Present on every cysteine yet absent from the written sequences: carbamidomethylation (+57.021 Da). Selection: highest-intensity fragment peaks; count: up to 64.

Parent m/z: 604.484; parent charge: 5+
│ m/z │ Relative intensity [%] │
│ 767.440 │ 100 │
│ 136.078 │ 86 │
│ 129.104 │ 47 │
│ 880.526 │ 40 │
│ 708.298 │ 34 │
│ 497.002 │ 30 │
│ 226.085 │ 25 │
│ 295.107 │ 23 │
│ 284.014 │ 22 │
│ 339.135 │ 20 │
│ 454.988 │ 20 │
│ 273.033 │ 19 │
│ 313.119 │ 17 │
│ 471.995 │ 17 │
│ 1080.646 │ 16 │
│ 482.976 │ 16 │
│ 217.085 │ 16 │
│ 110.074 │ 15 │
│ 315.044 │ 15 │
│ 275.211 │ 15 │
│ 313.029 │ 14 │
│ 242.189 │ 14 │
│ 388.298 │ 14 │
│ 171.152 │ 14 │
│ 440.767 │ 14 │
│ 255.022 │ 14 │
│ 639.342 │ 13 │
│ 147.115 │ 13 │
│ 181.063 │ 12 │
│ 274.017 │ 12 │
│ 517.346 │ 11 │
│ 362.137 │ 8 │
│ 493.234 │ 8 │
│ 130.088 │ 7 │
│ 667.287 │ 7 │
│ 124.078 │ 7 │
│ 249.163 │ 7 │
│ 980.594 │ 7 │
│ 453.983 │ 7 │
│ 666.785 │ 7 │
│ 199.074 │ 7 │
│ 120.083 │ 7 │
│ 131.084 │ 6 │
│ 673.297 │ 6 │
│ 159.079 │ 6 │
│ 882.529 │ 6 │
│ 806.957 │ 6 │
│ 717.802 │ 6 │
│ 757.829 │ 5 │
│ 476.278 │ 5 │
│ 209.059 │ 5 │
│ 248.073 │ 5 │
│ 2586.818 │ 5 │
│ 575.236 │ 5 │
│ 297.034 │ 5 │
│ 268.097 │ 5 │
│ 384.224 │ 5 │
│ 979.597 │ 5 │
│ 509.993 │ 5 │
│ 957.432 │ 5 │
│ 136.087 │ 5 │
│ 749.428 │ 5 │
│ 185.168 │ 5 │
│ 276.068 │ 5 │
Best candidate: ENSAN[+0.9840]CPMMHQEHEELTVLYSELKK
Chance of being right: 60%
Could also be: ENSANCPMMHQ[+0.9840]EHEELTVLYSELKK (confidence 25%)
Source protein: Fc receptor-like protein 3 (FCRL3, Q96P31); Location: 673-697; Taxon: Homo sapiens; Precursor neutral mass: 3017.384 Da
Peaks accounted for under the best match:
* 110.07 = immonium H
* 129.10 = y1-H2O
* 130.09 = y1-NH3
* 131.08 = int. SA-CO
* 136.08 = immonium Y
* 147.12 = y1
* 159.08 = int. SA
* 199.07 = int. SE-H2O
* 217.09 = int. SE
* 226.09 = b2-H2O
* 242.19 = int. LK
* 248.07 = int. N[+0.9840]C-CO
* 275.21 = y2
* 276.07 = int. N[+0.9840]C
* 313.12 = b3-H2O
* 384.22 = y6++
* 388.30 = y3
* 440.77 = y7++
* 493.23 = int. LYSE
* 517.35 = y4
* 749.43 = y6-H2O
* 767.44 = y6
* 880.53 = y7
* 979.60 = y8
* 1080.65 = y9

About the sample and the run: The sample is from Homo sapiens. Digestion enzyme: trypsin. Fragmentation was carried out by HCD.